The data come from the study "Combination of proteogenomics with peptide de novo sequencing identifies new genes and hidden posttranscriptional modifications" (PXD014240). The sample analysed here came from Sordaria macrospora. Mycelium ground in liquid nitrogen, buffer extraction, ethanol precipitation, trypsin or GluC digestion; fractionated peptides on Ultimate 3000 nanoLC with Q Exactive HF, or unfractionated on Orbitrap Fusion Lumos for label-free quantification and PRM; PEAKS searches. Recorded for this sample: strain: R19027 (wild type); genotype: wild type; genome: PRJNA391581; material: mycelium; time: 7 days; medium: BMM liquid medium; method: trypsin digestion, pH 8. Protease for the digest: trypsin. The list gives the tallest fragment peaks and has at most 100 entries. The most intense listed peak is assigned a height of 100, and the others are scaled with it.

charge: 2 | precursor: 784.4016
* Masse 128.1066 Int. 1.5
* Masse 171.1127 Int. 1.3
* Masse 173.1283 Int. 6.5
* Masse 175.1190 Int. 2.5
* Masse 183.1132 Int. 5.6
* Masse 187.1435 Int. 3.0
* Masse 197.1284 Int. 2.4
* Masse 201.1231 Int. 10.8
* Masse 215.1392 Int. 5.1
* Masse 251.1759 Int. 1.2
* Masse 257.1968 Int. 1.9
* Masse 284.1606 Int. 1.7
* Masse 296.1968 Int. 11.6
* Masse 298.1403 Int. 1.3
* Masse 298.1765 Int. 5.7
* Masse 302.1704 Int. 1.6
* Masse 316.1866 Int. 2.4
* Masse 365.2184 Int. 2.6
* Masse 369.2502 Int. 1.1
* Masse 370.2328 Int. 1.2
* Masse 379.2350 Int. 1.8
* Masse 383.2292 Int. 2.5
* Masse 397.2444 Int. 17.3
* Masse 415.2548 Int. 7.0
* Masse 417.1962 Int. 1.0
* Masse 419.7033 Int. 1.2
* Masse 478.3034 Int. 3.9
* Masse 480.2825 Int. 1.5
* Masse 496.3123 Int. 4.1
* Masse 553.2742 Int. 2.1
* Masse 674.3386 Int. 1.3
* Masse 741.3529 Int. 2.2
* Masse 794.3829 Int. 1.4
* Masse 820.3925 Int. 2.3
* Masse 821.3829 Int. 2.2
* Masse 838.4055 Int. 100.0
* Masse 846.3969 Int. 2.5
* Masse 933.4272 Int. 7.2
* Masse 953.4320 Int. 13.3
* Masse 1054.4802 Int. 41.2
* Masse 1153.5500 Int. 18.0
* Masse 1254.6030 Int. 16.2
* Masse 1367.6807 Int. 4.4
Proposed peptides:
  VTLTVTDPSTTNYR (confident, 99%)
Mods: none; Formula: C67H110N18O25; Calculated monoisotopic mass: 1566.7890 Da; Mass error: -0.2 ppm; Share of listed intensity explained: 90%; Cleavages seen: 9 of 13; Protein match: Uncharacterized protein (SMACR_01647, A0A8S8ZWP3); Residues: 112-125; Taxon: Sordaria macrospora; Neutral mass: 1566.789 Da; Residues whose order the peaks leave open: V1-T2, S9-T10, T11-Y13
Peak labels: 838.4055 (y(7)); 1054.4802 (y(9)); 1153.5500 (y(10)); 397.2444 (b(4)-H2O); 1254.6030 (y(11)); 953.4320 (y(8)); 296.1968 (b(3)-H2O); 201.1231 (b(2)); 415.2548 (b(4)); 173.1283 (a(2)); 298.1765 (TLT-H2O internal); 183.1132 (b(2)-H2O); 215.1392 (TL internal); 1367.6807 (y(12)); 496.3123 (b(5)-H2O); 187.1435 (TL-CO internal); 175.1190 (y(1)); 316.1866 (TLT internal); 197.1284 (TL-H2O internal); 820.3925 (y(7)-H2O); 821.3829 (y(7)-NH3); 741.3529 (y(6)); 553.2742 (y(4)); 284.1606 (TVT-H2O internal); 302.1704 (TVT internal); 419.7033 (y(7)++); 417.1962 (TVTD internal)